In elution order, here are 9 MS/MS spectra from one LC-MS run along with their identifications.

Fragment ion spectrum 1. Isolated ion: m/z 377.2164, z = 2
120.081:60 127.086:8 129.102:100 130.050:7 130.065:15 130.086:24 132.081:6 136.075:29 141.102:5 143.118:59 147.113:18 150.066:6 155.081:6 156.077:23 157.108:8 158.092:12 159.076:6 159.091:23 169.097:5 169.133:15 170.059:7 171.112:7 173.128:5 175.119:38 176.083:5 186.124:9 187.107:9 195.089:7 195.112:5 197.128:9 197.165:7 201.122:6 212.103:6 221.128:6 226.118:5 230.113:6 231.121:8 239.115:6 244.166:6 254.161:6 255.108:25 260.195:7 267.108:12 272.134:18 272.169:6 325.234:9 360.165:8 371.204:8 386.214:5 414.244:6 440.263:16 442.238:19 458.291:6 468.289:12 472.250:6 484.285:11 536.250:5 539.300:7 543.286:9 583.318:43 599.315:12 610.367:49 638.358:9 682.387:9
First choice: AVDRPVP 90%
Backbone bonds with an ion: 6 of 6
Cleavage: one end was not made by the enzyme
Stretches of unproven order: none
Marked peaks: y4 at 468.29, y5 at 583.32, y6 at 682.39, b2 at 171.11, b4 at 442.24, b5 at 539.30, b6 at 638.36, y2-18 at 197.13, a2 at 143.12, a4 at 414.24, a6 at 610.37

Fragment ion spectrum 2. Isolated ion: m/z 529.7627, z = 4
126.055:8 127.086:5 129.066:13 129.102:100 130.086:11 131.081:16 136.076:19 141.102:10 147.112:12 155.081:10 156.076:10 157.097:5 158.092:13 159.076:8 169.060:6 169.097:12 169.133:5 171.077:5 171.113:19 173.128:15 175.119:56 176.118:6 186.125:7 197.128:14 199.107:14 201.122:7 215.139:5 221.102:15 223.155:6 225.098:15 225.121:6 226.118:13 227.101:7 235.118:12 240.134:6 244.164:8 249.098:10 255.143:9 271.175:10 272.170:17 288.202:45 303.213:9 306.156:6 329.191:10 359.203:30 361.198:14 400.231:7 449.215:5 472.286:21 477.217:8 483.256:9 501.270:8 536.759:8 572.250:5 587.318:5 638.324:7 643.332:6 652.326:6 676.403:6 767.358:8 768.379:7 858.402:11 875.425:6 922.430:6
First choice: SADKVHEPAHPASSNDISPR via the M+1 peak 99%
Backbone bonds with an ion: 11 of 19
Stretches of unproven order: S1-A2, D3-V5, P8-H10, P11-A12, S13-N15
Marked peaks: y1 at 175.12, y2 at 272.17, y3 at 359.20, y4 at 472.29, y5 at 587.32, y8 at 875.43, b2 at 159.08, b5 at 501.27, b6 at 638.32, b7 at 767.36, b10^2+ at 536.76, b18^2+ at 922.43, y1-17 at 158.09, y2-17 at 255.14, y8-17 at 858.40, b5-18 at 483.26, a2 at 131.08, internal-PAH at 306.16

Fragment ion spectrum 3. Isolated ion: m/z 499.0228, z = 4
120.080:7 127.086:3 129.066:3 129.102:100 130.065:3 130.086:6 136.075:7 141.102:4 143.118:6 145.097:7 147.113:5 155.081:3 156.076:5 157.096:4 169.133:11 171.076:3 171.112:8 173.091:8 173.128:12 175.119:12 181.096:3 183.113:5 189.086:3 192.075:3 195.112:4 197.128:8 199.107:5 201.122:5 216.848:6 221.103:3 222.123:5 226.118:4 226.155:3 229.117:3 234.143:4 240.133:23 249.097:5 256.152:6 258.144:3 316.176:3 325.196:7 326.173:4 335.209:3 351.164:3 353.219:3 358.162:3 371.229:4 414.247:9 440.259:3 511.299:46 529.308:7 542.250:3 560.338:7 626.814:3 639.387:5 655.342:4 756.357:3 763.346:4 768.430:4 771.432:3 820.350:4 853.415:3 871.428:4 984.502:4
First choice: EKLGQKPVESEEKPARPA 90%
Backbone bonds with an ion: 8 of 17
Cleavage: one end was not made by the enzyme
Stretches of unproven order: E1-K2, G4-K6, P7-E9, S10-E11, A15-A18
Marked peaks: y4 at 414.25, y5 at 511.30, y5^2+ at 256.15, y6 at 639.39, y7 at 768.43, y9 at 984.50, y12^2+ at 655.34, b2 at 258.14, b3 at 371.23, y3-18 at 325.20, b2-18 at 240.13, b3-18 at 353.22

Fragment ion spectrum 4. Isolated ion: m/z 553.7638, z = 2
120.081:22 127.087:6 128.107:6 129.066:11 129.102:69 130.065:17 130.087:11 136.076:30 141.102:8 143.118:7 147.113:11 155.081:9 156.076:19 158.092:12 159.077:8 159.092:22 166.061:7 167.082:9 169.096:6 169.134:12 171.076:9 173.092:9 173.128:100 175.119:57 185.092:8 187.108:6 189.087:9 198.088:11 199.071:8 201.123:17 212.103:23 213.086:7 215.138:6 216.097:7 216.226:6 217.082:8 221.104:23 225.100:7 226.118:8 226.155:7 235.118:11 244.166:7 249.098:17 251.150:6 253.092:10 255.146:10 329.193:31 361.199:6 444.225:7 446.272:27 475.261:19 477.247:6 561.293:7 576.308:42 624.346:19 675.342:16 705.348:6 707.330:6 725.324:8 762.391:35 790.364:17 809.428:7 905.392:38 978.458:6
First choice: GASEWTTAQR 95%
Backbone bonds with an ion: 6 of 9
Cleavage: one end was not made by the enzyme
Stretches of unproven order: G1-A2, T7-Q9
Marked peaks: y1 at 175.12, y4 at 475.26, y5 at 576.31, y6 at 762.39, y8 at 978.46, b2 at 129.07, b3 at 216.10, y1-17 at 158.09, b3-18 at 198.09, imm. W at 159.09

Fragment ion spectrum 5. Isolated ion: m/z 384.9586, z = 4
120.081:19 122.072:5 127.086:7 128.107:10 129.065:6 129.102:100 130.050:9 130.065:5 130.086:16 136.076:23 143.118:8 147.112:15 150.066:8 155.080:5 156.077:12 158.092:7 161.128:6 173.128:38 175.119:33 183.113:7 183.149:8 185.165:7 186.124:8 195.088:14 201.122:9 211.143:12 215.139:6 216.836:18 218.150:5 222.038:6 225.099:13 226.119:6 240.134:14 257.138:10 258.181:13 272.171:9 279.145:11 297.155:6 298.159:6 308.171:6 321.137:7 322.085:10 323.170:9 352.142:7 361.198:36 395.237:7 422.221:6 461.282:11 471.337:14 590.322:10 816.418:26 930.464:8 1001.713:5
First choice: VTVIGHNPEEGKTR 90%
Backbone bonds with an ion: 6 of 13
Cleavage: one end was not made by the enzyme
Stretches of unproven order: V1-T2, V3-H6, P8-E9, G11-T13
Marked peaks: y1 at 175.12, y4 at 461.28, y5 at 590.32, y7 at 816.42, y8 at 930.46, b2 at 201.12, b7^2+ at 361.20, y1-17 at 158.09, b2-18 at 183.11, a2 at 173.13, internal-IGH at 308.17

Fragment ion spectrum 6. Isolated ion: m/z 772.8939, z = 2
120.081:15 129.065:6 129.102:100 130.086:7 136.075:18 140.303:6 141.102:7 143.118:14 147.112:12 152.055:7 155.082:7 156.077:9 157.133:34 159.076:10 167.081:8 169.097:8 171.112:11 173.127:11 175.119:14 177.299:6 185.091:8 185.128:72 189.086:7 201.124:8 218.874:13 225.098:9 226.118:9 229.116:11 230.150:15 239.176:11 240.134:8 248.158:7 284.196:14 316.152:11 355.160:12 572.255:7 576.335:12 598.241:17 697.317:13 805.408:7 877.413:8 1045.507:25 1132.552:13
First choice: IAVESPAGEDGAVTKT 90%
Backbone bonds with an ion: 7 of 15
Cleavage: one end was not made by the enzyme
Stretches of unproven order: I1-A2, P6-A7, G8-D10, G11-T14, K15-T16
Marked peaks: y2 at 248.16, y6 at 576.34, y9 at 877.41, y11 at 1045.51, y12 at 1132.55, b2 at 185.13, b3 at 284.20, y2-18 at 230.15, a2 at 157.13, internal-PAG at 226.12, internal-PAGE at 355.16

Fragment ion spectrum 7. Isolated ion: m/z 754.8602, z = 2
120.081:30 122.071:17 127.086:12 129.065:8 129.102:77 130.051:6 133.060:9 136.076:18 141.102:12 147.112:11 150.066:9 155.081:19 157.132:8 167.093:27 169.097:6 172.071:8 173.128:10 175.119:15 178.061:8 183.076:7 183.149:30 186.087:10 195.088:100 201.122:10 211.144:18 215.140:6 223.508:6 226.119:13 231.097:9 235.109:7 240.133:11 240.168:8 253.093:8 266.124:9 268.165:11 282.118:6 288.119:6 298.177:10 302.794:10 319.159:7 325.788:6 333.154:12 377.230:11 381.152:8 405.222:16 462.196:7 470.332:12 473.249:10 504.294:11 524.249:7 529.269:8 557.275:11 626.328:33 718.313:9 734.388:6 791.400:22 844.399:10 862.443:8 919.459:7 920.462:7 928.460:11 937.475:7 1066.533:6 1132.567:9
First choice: HGPIVTADHQGFET 85%; or something else 15%
Backbone bonds with an ion: 6 of 13
Cleavage: one end was not made by the enzyme
Stretches of unproven order: H1-G2, P3-I4, T6-D8, Q10-G11, F12-T14
Marked peaks: y6 at 718.31, b2 at 195.09, b4 at 405.22, b5 at 504.29, b8 at 791.40, b9 at 928.46, b11^2+ at 557.28, y2-18 at 231.10, a2 at 167.09, a4 at 377.23, internal-GPI at 268.17, internal-TAD at 288.12, internal-QGF at 333.15, internal-DHQ at 381.15, internal-QGFE at 462.20, imm. F at 120.08

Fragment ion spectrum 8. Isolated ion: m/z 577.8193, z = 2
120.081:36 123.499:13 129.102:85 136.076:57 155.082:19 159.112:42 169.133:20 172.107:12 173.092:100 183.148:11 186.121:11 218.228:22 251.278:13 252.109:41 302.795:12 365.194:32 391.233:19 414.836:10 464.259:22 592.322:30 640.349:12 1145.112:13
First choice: NHIVQPPPVPG 99%
Backbone bonds with an ion: 5 of 10
Cleavage: one end was not made by the enzyme
Stretches of unproven order: N1-H2, P6-V9, P10-G11
Marked peaks: y2 at 173.09, b2 at 252.11, b3 at 365.19, b4 at 464.26, b5 at 592.32, y2-18 at 155.08, internal-PPPV at 391.23

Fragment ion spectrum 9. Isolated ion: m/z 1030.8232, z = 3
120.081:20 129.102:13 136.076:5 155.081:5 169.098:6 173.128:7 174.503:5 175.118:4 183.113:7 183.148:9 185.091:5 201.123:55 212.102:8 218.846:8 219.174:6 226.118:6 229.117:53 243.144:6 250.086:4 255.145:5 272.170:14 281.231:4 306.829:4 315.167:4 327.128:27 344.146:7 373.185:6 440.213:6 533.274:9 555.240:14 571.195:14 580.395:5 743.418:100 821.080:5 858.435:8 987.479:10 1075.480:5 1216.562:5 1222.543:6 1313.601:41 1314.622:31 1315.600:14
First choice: VEVDPNDLDMFNKFIPGGDEDPIFNPR 90%
Backbone bonds with an ion: 9 of 26
Cleavage: one end was not made by the enzyme
Stretches of unproven order: V1-E2, V3-I15, G17-D19, P22-I23, F24-N25
Marked peaks: y1 at 175.12, y2 at 272.17, y4 at 533.27, y6 at 743.42, y7 at 858.44, y8 at 987.48, y11 at 1216.56, y12 at 1313.60, b2 at 229.12, y2-17 at 255.15, y5-17^2+ at 315.17, y23-18^2+ at 1315.60, a2 at 201.12, internal-PG at 155.08, internal-PN at 212.10, internal-NK at 243.14, internal-DPN at 327.13, internal-PNDL at 440.21, internal-PNDLD at 555.24, internal-PGGDED at 571.20, imm. F at 120.08

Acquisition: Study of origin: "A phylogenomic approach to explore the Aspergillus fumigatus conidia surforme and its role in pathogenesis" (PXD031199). The sample: material: conidial surface peptides (trypsin shaving); medium: potato dextrose agar. The protein sample was treated with trypsin for digestion. Run on Q Exactive HF.